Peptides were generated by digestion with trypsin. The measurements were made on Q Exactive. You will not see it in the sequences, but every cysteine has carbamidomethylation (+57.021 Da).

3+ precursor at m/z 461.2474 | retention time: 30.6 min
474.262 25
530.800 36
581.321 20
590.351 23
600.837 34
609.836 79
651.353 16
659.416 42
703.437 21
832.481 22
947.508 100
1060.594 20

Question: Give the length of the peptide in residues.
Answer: 12 residues.

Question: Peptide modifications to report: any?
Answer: Negative.

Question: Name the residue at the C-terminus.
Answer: K, that is, lysine.

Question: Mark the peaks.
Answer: y5 at 590.351 | y6 +L at 703.437 | y7 +E at 832.481 | y8 +D at 947.508 | y8^2 at 474.262 | y9 +I at 1060.594 | y9^2 at 530.800 | y10^2 +T at 581.321 | y11^2 +G at 609.836

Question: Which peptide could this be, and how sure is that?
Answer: YGTIDELKDTVK
Probability correct: 0.99
Close rivals: none